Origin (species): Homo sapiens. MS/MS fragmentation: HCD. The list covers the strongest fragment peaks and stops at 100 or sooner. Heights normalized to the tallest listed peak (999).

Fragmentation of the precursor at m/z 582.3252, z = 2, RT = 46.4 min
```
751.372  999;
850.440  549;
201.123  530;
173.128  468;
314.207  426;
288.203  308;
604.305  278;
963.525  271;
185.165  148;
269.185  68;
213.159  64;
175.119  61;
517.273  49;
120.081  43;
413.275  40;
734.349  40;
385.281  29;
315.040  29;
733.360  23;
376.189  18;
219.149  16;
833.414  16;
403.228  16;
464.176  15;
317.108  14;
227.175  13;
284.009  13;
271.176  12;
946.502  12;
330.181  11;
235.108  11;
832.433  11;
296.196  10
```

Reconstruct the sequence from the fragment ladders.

Since the precursor at m/z 582.3252 has charge 2+, its neutral mass is 1162.636 Da.

For the y series, read from the C-terminus and start from water plus a proton (19.018):
y1 175.119: +156.101 = R
y2 288.203: +113.084 = L/I
y3 403.228: +115.025 = D
y4 517.273: +114.045 = N
y5 604.305: +87.032 = S
y6 751.372: +147.067 = F
y7 850.440: +99.068 = V
y8 963.525: +113.085 = L/I
The whole peptide (MH+) lies 200.12 above the last y ion, matching a gap (could be L/I + S, or T + V, in either order)

Beginning at a proton (1.007), read the b ions from the N-terminus:
b2 201.123: +200.116 = a gap (could be L/I + S, or T + V, in either order)
b3 314.207: +113.084 = L/I
b4 413.275: +99.068 = V

Combined: [200.116]LVFSNDLR. These steps give only the mass of each gap. Any L could be I.

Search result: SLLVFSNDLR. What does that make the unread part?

SL weighs 200.116, for the gap of 200.116.
Calculated mass 1162.635 Da; observed 1162.636 Da.

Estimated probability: 99%
Ions assigned: 175.12 = y1 | 288.20 = y2 | 403.23 = y3 | 517.27 = y4 | 604.31 = y5 | 751.37 = y6 | 376.19 = y6++ | 850.44 = y7 | 963.53 = y8 | 201.12 = b2 | 314.21 = b3 | 413.28 = b4 | 271.18 = y2-NH3 | 733.36 = y6-H2O | 734.35 = y6-NH3 | 832.43 = y7-H2O | 833.41 = y7-NH3 | 946.50 = y8-NH3 | 296.20 = b3-H2O | 173.13 = a2 | 385.28 = a4 | 185.17 = internal LV-CO | 213.16 = internal LV | 227.18 = internal LL | 235.11 = internal FS | 317.11 = internal SND | 464.18 = internal FSND | 120.08 = imm F